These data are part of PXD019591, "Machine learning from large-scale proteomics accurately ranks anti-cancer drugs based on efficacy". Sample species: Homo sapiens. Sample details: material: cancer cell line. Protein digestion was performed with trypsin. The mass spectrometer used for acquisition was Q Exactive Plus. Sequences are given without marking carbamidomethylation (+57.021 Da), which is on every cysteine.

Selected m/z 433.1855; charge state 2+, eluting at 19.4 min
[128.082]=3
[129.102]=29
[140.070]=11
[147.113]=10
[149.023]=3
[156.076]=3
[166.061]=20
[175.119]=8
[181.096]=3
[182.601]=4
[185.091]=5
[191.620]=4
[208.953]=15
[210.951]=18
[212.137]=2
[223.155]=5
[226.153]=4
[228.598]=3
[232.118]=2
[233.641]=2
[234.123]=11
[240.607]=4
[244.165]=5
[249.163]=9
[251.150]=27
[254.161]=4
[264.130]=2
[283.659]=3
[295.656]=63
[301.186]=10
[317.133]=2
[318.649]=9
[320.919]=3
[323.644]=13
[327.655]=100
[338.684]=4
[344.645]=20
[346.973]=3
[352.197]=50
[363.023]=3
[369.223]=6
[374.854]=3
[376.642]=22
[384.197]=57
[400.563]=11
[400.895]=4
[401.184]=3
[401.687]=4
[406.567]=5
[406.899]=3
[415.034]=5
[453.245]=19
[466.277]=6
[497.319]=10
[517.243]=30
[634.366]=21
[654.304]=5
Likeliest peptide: IHM[Oxidation]S[Phospho]GPK
Chance of being right: 99%
Mods: oxidation on M3 and phosphorylation on S4 | Calculated monoisotopic mass: 864.3565 Da | Error: -0.1 ppm | Share of listed intensity explained: 46% | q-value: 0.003 | Source protein: Neuroblast differentiation-associated protein AHNAK (AHNAK, Q09666) | Neutral mass: 864.356 Da
Identified fragments: y(1)-H2O 129.102; y(1) 147.113; a(2) 223.155; y(2)-H2O 226.153; y(2) 244.165; b(2) 251.150; y(3) 301.186; y(6)-H3PO4++ 327.655; y(6)-CH4SO++ 344.645; y(6)++ 376.642; precursor-H3PO4++ 384.197; precursor-CH4SO++ 401.184; y(5)-H3PO4 517.243; y(6)-H3PO4 654.304